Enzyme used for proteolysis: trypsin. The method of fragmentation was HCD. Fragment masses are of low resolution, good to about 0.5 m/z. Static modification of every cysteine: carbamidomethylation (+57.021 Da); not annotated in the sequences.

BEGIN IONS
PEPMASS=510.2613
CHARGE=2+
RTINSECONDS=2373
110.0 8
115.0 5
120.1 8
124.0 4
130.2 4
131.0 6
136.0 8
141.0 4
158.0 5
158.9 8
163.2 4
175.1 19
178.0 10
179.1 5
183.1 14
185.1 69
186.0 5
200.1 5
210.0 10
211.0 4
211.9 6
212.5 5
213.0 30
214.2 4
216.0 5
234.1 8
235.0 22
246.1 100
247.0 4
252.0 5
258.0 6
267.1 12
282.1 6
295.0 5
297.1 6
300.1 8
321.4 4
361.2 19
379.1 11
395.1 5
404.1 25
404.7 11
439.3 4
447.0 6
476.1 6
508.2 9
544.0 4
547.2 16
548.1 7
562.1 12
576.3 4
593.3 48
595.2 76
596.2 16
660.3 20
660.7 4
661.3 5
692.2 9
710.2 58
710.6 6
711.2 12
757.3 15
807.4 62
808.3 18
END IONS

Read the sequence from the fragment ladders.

The neutral mass calculated from the precursor m/z 510.2613 and charge 2+ is 1018.508 Da.

The y ions, taken from the C-terminus, build up from water plus a proton (19.018):
y1 175.1: +156.1 = R
y2 246.1: +71.0 = A
y3 361.2: +115.1 = D
y4 508.2: +147.0 = F
y5 595.2: +87.0 = S
y6 710.2: +115.0 = D
y7 807.4: +97.2 = P
From the final y ion to the whole peptide (MH+): 212.1 = possibly D + P, or L/I + V

These steps get as far as <gap 212.1>PDSFDAR, leaving the gaps open.

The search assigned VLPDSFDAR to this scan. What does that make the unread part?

212.1 = VL (calculated 212.152)
The peptide's calculated mass is 1018.508 Da.

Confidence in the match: high, 99%
Identified fragments:
immonium F	120.1
y1	175.1
a2	185.1
b2	213.0
y2	246.1
a3	282.1
y3	361.2
y7++	404.1
y4	508.2
y5	595.2
y5 isotope	596.2
y6-H2O	692.2
y6	710.2
y7	807.4
y7 isotope	808.3